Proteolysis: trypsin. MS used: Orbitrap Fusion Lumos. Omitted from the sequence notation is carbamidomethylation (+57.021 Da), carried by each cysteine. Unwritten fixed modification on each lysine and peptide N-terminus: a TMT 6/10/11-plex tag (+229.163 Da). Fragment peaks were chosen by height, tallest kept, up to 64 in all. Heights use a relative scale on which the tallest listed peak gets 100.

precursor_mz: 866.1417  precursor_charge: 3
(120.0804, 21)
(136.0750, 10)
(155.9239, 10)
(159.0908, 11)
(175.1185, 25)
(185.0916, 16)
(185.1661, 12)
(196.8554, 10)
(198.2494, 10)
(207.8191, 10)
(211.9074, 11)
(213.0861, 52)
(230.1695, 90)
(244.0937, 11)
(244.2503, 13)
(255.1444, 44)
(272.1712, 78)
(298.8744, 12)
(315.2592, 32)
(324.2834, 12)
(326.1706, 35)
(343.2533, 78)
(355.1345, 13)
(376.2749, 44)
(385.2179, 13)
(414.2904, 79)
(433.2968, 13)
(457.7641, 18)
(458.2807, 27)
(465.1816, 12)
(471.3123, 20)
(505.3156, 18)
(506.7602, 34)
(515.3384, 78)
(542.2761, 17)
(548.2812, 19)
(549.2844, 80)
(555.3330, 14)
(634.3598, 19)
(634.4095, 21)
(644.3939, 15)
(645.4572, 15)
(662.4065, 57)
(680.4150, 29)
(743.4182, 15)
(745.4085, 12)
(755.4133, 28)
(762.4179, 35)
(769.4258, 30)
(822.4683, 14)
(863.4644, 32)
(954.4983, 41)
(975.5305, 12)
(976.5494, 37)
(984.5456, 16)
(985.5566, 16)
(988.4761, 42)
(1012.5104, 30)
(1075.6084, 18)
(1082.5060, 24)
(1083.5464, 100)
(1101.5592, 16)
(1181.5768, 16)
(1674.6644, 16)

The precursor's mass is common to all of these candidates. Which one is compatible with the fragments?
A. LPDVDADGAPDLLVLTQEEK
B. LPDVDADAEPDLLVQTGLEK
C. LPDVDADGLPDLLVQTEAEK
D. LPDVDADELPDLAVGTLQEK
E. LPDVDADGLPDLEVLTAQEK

LPDVDADGAPDLLVLTQEEK, option A. A count of matched b and y ions gives 12 for A, 5 for B, 6 for C, 5 for D and 6 for E.

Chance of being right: 99%
Fragment annotation: 376.2749 -> y1, 505.3156 -> y2, 634.3598 -> y3, 762.4179 -> y4, 863.4644 -> y5, 976.5494 -> y6, 1075.6084 -> y7, 343.2533 -> b1, 555.3330 -> b3, 769.4258 -> b5, 1012.5104 -> b8, 1083.5464 -> b9, 315.2592 -> a1, 244.0937 -> internal-ADG, 326.1706 -> internal-PDL, 230.1695 -> whole tag